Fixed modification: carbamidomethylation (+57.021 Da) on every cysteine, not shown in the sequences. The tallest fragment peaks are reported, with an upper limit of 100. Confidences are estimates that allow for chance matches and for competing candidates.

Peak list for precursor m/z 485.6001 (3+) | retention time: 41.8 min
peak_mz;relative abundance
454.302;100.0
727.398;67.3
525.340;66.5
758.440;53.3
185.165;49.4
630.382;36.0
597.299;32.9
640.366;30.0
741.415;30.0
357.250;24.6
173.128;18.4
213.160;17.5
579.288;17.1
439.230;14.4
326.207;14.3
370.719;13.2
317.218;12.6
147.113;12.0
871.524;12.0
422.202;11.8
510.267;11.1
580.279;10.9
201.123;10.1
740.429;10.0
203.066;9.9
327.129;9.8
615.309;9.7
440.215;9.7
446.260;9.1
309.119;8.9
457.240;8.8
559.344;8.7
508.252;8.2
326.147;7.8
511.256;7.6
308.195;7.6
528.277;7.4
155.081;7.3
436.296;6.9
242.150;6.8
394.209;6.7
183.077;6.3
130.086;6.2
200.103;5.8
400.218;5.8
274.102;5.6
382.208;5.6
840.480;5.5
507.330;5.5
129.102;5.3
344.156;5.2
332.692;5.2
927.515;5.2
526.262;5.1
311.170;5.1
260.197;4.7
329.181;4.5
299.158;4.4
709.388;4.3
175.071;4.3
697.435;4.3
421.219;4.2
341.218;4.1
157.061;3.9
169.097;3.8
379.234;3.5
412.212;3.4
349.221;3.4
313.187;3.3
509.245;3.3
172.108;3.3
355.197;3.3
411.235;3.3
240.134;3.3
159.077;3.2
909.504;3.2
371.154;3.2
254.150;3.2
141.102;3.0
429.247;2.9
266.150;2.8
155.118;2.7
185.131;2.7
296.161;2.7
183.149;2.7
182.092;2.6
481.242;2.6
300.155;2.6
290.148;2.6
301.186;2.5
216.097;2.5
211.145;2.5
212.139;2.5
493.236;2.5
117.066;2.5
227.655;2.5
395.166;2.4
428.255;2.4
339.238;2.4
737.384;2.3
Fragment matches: 147.113: y1 +K, 260.197: y2 +L, 357.250: y3 +P, 454.302: y4 +P, 227.655: y4^2, 525.340: y5 +A, 640.366: y6 +D, 727.398: y7 +S, 840.480: y8 +L, 927.515: y9 +S, 200.103: b2 +QA, 344.156: b4 +GS, 457.240: b5 +L, 528.277: b6 +A, 615.309: b7 +S, 129.102: y1-18, 130.086: y1-17, 339.238: y3-18, 709.388: y7-18, 355.197: y7-18^2, 909.504: y9-18, 182.092: b2-18, 183.077: b2-17, 326.147: b4-18, 327.129: b4-17, 439.230: b5-18, 440.215: b5-17, 510.267: b6-18, 511.256: b6-17, 597.299: b7-18, 172.108: a2, 429.247: a5, 141.102: int. AP-28, 159.077: int. AS, 169.097: int. AP, 173.128: int. SL-28, 175.071: int. SD-28, 183.149: int. PL-28, 201.123: int. SL, 203.066: int. SD, 211.145: int. PL, 216.097: int. AGS, 266.150: int. APP, 274.102: int. SDA, 308.195: int. PPL, 329.181: int. AGSL, 371.154: int. SDAP, 379.234: int. APPL
Peptide: QAGSLASLSDAPPLK
Est. probability: 99%
Modified residues: none; Theoretical neutral mass: 1453.7777 Da; Precursor error: +0.6 ppm; Explained intensity: 56%; Backbone bonds with an ion: 12 of 14; Protein: Centrosomal protein 43 (CEP43, O95684); Species: Homo sapiens; Neutral mass: 1453.778 Da; Order not fixed by the main ion series: Q1-A2, G3-S4

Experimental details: Species of origin: Homo sapiens. The digesting enzyme was trypsin. Fragmentation mode: HCD.